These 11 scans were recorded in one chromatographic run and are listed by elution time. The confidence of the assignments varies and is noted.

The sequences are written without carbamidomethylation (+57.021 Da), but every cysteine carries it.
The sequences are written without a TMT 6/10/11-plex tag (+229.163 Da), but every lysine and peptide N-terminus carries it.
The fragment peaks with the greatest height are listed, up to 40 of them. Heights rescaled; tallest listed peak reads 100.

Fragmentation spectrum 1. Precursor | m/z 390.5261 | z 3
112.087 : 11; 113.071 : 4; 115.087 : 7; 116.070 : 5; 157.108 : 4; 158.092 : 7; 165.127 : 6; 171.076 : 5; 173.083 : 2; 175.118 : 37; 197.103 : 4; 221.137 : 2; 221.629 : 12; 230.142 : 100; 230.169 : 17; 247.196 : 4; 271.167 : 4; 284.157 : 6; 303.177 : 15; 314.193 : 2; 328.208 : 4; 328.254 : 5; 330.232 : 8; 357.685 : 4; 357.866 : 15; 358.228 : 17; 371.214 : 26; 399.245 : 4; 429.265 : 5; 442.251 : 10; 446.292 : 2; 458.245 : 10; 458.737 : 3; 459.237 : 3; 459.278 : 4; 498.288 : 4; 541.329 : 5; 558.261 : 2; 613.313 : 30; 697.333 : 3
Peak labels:
y1	175.118
y4	459.278
y4 2+	230.142
b1	358.228
b2	429.265
y1-H2O	157.108
y1-NH3	158.092
y2-NH3	314.193
y3-NH3	371.214
y4-NH3	442.251
y4-NH3 2+	221.629
y7-H3PO4 2+	357.685
b3-H3PO4	498.288
b4-H3PO4	613.313
a1	330.232
precursor-H3PO4 3+	357.866
imm(R-NH3)	112.087
whole tag	230.169
Interpretation: QAS(ph)DAGRR
Assignment confidence: high, 99%
Close rivals: none found
Modified residues: phosphorylation on S3; Calculated mass: 1168.5553 Da; Explained intensity: 75%; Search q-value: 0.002; Source protein: Uncharacterized protein (CHLRE_01g009850v5, A0A2K3E5B7); Location: 171-178

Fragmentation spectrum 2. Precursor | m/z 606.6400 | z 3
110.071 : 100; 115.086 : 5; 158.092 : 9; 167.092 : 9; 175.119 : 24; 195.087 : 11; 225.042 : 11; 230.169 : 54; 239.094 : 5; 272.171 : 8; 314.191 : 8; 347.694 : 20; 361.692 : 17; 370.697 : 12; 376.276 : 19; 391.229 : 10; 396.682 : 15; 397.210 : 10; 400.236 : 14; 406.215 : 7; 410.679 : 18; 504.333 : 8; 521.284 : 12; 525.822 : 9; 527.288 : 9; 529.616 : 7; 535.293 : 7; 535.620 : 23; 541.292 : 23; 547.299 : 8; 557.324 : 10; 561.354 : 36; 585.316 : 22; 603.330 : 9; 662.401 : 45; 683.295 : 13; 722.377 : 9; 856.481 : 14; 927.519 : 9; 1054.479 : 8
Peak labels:
y1	376.276
y2	504.333
y3	561.354
y4	662.401
y5 2+	400.236
y6	856.481
y7	927.519
b5	683.295
b6 2+	410.679
y5-H2O 2+	391.229
b5-H3PO4	585.316
b6-H3PO4	722.377
b6-H3PO4 2+	361.692
b7-H3PO4 2+	397.210
int GH-CO	167.092
int GH	195.087
imm(H)	110.071
whole tag	230.169
Interpretation: T(ph)SGGAHAAGHTGQK
Assignment confidence: low, 55%
Close rivals: TS(ph)GGAHAAGHTGQK [low, 40%]
Positional isomers that this scan does not fully resolve.
Source protein: Plasma membrane ATPase (PMA2, Q93Z22); Location: 1063-1076

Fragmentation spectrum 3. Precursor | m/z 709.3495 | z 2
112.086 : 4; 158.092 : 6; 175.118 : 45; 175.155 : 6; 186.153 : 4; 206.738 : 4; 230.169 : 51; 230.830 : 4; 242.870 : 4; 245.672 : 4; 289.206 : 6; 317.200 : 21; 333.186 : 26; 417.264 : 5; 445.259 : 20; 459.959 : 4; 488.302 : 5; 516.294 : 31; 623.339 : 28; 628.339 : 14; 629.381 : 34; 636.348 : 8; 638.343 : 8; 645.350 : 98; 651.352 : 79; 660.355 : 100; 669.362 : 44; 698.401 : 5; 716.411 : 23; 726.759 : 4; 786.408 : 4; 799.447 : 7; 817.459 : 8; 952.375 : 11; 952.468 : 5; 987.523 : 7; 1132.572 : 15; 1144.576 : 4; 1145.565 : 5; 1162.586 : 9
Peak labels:
y1	175.118
y3	333.186
b1	317.200
b2	445.259
b3	516.294
b4	629.381
b5	716.411
b6	817.459
y1-NH3	158.092
b5-H2O	698.401
b6-H2O	799.447
b8-H3PO4	987.523
a1	289.206
a2	417.264
a3	488.302
precursor-H3PO4 2+	660.355
imm(R-NH3)	112.086
whole tag	230.169
Interpretation: SQAISTST(ph)GTR
Assignment confidence: medium, 65%
Close rivals: SQAISTS(ph)TGTR [very low, 30%]
Positional isomers that this scan does not fully resolve.
Source protein: Protein Flattop homolog (CFAP126, A8IVJ1); Location: 30-40

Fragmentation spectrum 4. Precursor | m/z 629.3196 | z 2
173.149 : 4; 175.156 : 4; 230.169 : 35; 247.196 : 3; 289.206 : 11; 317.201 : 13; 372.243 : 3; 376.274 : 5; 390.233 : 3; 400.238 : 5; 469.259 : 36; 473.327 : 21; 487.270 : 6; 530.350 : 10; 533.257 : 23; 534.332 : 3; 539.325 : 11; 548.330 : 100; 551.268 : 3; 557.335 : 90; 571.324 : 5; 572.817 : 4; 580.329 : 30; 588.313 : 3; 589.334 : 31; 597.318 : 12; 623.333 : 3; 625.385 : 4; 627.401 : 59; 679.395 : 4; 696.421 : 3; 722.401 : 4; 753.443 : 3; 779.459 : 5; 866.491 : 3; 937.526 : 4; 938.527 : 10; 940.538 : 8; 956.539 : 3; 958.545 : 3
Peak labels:
y1	376.274
y2	473.327
y3	530.350
y4	627.401
b1	317.201
y5-H3PO4	696.421
b2-CH4SO	400.238
b3-H3PO4	533.257
a1	289.206
precursor-H3PO4 2+	580.329
precursor-CH4SO 2+	597.318
whole tag	230.169
Interpretation: SM(ox)S(ph)PGPK
Assignment confidence: high, 99%
Close rivals: none found
Modified residues: oxidation on M2 and phosphorylation on S3; Calculated mass: 1256.6242 Da; Explained intensity: 39%; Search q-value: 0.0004; Source protein: Uncharacterized protein (CHLRE_15g639100v5, A0A2K3CWR1); Location: 326-332

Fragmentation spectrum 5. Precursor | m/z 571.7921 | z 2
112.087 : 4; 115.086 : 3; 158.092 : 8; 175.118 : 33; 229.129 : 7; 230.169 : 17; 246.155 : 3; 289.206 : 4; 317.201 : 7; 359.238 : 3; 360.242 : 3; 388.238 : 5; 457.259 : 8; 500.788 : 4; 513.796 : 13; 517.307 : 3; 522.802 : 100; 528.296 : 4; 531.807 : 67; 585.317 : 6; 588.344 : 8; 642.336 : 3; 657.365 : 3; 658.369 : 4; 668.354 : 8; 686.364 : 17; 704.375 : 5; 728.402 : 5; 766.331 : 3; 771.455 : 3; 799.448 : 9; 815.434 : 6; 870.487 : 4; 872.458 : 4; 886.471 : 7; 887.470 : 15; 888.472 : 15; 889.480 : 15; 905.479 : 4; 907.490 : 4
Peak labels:
y1	175.118
y2	246.155
y3	359.238
y5	517.307
y6	588.344
b1	317.201
b2	388.238
y1-NH3	158.092
y2-NH3	229.129
y7-H3PO4	657.365
y8-H3PO4	728.402
b3-H3PO4	457.259
b4-H3PO4	528.296
b5-H3PO4	585.317
b6-H3PO4	686.364
b6-H2O	766.331
b7-H3PO4	799.448
b8-H3PO4	870.487
a1	289.206
a2	360.242
precursor-H3PO4 2+	522.802
imm(R-NH3)	112.087
whole tag	230.169
Interpretation: SAS(ph)AGTLAR
Assignment confidence: high, 99%
Close rivals: none found
Modified residues: phosphorylation on S3; Calculated mass: 1141.5695 Da; Explained intensity: 60%; Source protein: FAM194 C-terminal domain-containing protein (CHLRE_07g322550v5, A0A2K3DJ50); Location: 226-234

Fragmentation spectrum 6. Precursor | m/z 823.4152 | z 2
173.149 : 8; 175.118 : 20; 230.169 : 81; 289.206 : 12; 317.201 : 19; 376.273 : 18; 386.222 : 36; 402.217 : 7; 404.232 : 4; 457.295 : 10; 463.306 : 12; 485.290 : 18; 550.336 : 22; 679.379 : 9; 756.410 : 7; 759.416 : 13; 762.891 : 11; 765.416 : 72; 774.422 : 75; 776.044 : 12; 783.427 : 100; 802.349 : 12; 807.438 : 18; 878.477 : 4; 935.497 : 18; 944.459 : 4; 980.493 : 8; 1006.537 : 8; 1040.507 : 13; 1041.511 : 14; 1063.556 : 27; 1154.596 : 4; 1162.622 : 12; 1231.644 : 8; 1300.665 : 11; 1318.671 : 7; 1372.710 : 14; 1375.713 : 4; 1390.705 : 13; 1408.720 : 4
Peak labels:
y1	376.273
y2	463.306
y3	550.336
y4	679.379
y6	807.438
y7	878.477
y8	935.497
y9	1006.537
y10	1063.556
y11	1162.622
b1	317.201
y12-H3PO4	1231.644
b2-H3PO4	386.222
b3-H3PO4	485.290
a1	289.206
precursor-H3PO4 2+	774.422
whole tag	230.169
Interpretation: SS(ph)VGAGAGAESSK
Assignment confidence: high, 99%
Close rivals: none found
Modified residues: phosphorylation on S2; Calculated mass: 1644.8126 Da; Explained intensity: 51%; Source protein: Uncharacterized protein (CHLRE_04g216000v5, A0A2K3DTQ6); Location: 726-738

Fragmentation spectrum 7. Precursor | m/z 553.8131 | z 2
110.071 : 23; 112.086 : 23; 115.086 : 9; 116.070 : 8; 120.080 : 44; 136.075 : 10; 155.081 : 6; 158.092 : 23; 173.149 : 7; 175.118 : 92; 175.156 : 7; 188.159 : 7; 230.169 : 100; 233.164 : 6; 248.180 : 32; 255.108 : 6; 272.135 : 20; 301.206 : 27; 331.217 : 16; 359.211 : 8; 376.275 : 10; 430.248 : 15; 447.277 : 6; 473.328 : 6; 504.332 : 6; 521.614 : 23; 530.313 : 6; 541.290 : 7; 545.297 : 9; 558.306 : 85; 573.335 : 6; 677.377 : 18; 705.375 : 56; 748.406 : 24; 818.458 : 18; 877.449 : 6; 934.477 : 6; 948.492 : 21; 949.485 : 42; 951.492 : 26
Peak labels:
y1	175.118
y5	677.377
y6	748.406
b1	359.211
b2	430.248
b3	558.306
b4	705.375
b5	818.458
y1-NH3	158.092
y2-NH3	272.135
a1	331.217
a3	530.313
precursor-NH3 2+	545.297
imm(R-NH3)	112.086
imm(F)	120.080
whole tag	230.169
Interpretation: EAQFINR
Assignment confidence: high, 99%
Close rivals: none found
Modified residues: only the fixed ones; Calculated mass: 1105.6083 Da; Explained intensity: 64%; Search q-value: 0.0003

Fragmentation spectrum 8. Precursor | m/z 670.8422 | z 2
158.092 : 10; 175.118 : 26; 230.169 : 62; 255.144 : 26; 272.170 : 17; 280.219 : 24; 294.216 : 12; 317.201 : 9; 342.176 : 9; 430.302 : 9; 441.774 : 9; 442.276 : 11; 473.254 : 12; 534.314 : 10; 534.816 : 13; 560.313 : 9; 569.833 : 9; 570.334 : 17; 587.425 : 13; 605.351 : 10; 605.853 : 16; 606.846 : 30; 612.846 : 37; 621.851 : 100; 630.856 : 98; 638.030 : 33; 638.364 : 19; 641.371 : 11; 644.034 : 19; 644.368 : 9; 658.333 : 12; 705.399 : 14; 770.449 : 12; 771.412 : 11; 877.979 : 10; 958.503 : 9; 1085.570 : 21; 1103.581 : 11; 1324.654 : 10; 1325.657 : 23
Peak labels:
y1	175.118
y2	272.170
y7	770.449
b1	317.201
y1-NH3	158.092
y2-NH3	255.144
y3-NH3	342.176
b3-H3PO4	473.254
b5-H3PO4	658.333
b6-H3PO4	771.412
precursor-H3PO4 2+	621.851
whole tag	230.169
Interpretation: SSS(ph)GQLLSPR
Assignment confidence: medium, 70%
Close rivals: SS(ph)SGQLLSPR [very low, 30%]
Positional isomers that this scan does not fully resolve.
Source protein: PAS domain-containing protein (CHLRE_17g698903v5, A0A2K3CNT5); Location: 1832-1841

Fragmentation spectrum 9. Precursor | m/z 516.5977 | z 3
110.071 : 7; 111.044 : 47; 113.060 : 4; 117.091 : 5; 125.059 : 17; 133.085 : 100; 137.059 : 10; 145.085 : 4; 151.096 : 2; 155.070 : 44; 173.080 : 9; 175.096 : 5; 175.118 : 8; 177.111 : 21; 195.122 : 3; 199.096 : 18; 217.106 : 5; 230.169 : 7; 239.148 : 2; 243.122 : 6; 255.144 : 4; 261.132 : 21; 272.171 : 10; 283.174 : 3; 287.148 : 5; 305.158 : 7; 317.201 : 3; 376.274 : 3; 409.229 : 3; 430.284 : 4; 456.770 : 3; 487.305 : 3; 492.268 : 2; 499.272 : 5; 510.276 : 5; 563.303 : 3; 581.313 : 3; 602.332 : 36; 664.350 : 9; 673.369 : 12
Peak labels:
y1	175.118
y2	272.171
y3	409.229
y4	510.276
y5	581.313
b1	317.201
b2	430.284
b3	487.305
b4	602.332
b5	673.369
y2-NH3	255.144
y4-H2O	492.268
y5-H2O	563.303
y6-H3PO4	664.350
imm(H)	110.071
whole tag	230.169
Interpretation: SLGDALT(ph)ATHPR
Assignment confidence: high, 98%
Close rivals: none found
Modified residues: phosphorylation on T7; Calculated mass: 1546.7708 Da; Explained intensity: 26%; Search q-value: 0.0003; Source protein: Uncharacterized protein (CHLRE_02g095149v5, A0A2K3E1X6); Location: 58-69

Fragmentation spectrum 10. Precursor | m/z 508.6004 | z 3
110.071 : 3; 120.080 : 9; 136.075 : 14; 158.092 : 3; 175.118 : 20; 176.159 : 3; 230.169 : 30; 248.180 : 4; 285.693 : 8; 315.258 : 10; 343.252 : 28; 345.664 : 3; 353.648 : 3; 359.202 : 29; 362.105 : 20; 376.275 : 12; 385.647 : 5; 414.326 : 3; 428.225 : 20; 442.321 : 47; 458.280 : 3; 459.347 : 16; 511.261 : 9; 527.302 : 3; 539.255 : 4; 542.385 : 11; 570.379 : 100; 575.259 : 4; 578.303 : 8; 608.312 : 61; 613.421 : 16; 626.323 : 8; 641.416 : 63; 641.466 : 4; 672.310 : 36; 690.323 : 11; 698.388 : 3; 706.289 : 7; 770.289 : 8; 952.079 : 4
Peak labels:
y1	175.118
y3	359.202
y6	770.289
y6 2+	385.647
b1	343.252
b2	442.321
b3	570.379
b4	641.416
y1-NH3	158.092
y4-H3PO4	428.225
y5-H3PO4	575.259
y6-H3PO4	672.310
y6-CH4SO	706.289
y6-CH4SO 2+	353.648
a1	315.258
a2	414.326
a3	542.385
a4	613.421
whole tag	230.169
Interpretation: LVQALPM(ox)S(ph)PSR
Assignment confidence: high, 98%
Close rivals: none found
Modified residues: oxidation on M7 and phosphorylation on S8; Calculated mass: 1522.7782 Da; Explained intensity: 68%; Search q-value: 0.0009; Source protein: ATP-grasp domain-containing protein (CHLRE_13g582800v5, A0A2K3D0I5); Location: 148-158

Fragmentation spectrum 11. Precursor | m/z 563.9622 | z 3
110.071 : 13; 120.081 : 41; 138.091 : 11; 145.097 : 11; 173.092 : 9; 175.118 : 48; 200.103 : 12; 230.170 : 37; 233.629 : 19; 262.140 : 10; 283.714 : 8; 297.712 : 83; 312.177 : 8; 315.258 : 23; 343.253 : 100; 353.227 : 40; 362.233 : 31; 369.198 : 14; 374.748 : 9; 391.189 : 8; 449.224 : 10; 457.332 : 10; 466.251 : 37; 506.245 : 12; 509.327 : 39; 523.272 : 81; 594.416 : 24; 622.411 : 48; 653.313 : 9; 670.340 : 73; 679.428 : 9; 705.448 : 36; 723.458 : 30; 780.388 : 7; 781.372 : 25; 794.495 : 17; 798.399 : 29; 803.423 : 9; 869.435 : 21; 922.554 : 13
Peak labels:
y1	175.118
y2	312.177
y3	369.198
y4	466.251
y4 2+	233.629
y5	523.272
y5 2+	262.140
y6	670.340
y7	798.399
y8	869.435
b1	343.253
y4-NH3	449.224
y5-NH3	506.245
y6-NH3	653.313
y7-NH3	781.372
y7-NH3 2+	391.189
b3-H3PO4	509.327
b4-H3PO4	622.411
b5-H3PO4	723.458
b5-H2O	803.423
b6-H3PO4	794.495
b7-H3PO4	922.554
a1	315.258
int TA-CO	145.097
int TA	173.092
int AQ	200.103
imm(H)	110.071
imm(F)	120.081
whole tag	230.170
Interpretation: LPS(ph)ITAQFGPGHR
Assignment confidence: high, 99%
Close rivals: none found
Modified residues: phosphorylation on S3; Calculated mass: 1688.8602 Da; Explained intensity: 75%; Source protein: Uncharacterized protein (CHLRE_03g156700v5, A0A2K3DW27); Location: 1326-1338

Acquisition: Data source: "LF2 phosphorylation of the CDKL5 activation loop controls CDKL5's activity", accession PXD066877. The material is from Chlamydomonas reinhardtii. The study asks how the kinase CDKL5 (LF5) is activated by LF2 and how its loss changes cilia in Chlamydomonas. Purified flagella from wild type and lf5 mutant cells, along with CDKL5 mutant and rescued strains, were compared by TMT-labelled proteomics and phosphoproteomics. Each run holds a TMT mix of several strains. The sample: method: TMT 6-plex, Q Exactive Plus. Proteolytic enzyme: trypsin. The peptide ions were fragmented by HCD.